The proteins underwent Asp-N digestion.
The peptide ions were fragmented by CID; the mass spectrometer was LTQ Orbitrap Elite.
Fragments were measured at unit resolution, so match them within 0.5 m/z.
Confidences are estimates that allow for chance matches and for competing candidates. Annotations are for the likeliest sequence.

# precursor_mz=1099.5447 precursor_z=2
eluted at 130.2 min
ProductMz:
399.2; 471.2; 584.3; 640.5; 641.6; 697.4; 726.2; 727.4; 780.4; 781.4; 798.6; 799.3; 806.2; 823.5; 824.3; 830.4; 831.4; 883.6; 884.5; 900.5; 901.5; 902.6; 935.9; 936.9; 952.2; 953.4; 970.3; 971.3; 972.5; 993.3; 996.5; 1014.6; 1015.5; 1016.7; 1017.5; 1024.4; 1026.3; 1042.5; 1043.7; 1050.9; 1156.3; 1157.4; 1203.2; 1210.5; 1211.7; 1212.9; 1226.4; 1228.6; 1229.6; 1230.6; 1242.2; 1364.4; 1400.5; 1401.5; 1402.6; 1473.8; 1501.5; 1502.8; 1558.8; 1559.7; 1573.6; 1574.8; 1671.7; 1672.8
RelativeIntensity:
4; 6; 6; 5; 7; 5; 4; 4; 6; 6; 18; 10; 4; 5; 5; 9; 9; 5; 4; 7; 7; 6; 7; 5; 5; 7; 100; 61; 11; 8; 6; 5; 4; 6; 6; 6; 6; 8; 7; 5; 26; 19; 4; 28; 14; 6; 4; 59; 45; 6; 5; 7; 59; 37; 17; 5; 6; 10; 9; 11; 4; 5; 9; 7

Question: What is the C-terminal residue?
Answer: That is glutamate (E).

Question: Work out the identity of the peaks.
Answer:
  726.2 y6
  970.3 y8 +PF
  1156.3 y9 +W
  1400.5 y11 +PF
  1501.5 y12 +T
  1558.8 y13 +G
  1671.7 y14 +L
  900.5 y15(2+) +K
  935.9 y16(2+) +A
  399.2 b4
  697.4 b7 +KLG
  798.6 b8 +T
  1042.5 b10 +PF
  1228.6 b11 +W
  1573.6 b14 +PFT
  953.4 y8-NH3
  780.4 b8-H2O
  781.4 b8-NH3
  1024.4 b10-H2O
  1210.5 b11-H2O
  1014.6 a10
  971.3 y8 iso1
  1157.4 y9 iso1
  1211.7 b11-H2O iso1
  1229.6 b11 iso1
  1401.5 y11 iso1
  1672.8 y14 iso1

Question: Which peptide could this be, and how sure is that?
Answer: DVIAKLGTPFWPFTSFNEE, probability 0.99

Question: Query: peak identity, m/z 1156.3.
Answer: Peak at m/z 1156.3, assigned y9: the last 9 residues (WPFTSFNEE), charge 1+.

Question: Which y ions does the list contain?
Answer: y6, y8, y9, y11, y12, y13, y14, y15 and y16.